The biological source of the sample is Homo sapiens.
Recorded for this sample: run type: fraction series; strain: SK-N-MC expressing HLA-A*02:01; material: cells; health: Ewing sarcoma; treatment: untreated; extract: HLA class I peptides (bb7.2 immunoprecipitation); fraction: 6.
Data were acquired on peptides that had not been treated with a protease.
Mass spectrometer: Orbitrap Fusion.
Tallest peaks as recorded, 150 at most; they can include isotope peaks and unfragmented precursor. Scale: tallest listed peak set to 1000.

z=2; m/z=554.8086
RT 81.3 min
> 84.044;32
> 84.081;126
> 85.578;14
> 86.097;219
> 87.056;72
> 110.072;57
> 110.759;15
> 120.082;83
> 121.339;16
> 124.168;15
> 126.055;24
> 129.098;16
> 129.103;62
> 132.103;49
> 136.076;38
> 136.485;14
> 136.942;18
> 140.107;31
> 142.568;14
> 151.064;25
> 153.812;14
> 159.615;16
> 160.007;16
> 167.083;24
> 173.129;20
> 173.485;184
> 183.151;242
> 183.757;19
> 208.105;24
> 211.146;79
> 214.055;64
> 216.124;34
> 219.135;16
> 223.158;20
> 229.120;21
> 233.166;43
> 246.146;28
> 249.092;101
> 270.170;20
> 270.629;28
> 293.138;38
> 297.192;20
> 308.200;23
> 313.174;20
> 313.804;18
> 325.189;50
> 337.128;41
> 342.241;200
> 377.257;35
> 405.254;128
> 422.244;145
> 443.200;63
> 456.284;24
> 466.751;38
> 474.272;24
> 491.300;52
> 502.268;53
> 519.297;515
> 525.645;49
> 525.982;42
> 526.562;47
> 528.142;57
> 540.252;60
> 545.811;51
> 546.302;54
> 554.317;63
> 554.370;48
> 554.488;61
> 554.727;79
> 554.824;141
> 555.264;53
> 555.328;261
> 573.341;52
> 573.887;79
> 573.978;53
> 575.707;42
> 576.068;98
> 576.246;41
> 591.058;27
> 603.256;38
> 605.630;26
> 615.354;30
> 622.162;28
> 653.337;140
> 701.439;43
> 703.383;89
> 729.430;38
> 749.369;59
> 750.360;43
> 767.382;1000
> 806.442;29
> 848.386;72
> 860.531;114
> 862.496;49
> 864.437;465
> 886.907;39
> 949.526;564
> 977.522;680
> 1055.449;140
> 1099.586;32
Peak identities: y(1) +L 132.103; y(3) +PI 342.241; y(4) +N 456.284; y(8) 860.531; b(2) +TM(+15.99) 249.092; b(4) +PP 443.200; b(5) +P 540.252; b(6) +I 653.337; b(7) +N 767.382; b(8) +P 864.437; b(9) +I 977.522; b(7)-CH4SO 703.383; b(7)-H2O 749.369; b(7)-NH3 750.360; a(9) 949.526; precursor-H2O(2+) 545.811; precursor-NH3(2+) 546.302; internal PI-CO 183.151; internal PI 211.146; internal PPI 308.200; internal PIN 325.189; internal PPPI 405.254; internal PPIN 422.244; internal PPPIN 519.297; Imm-L/I 86.097; Imm-N 87.056
Sequences that fit:
* TM(+15.99)PPPINPIL (0.99)
Mods: oxidation on M2 | Formula: C51H85N11O14S | Mass error: +2.5 ppm | Share of listed intensity explained: 61% | From protein: Ubiquitin-associated protein 1 (UBAP1, Q9NZ09) | Protein's organism: Homo sapiens | Measured neutral mass: 1107.603 Da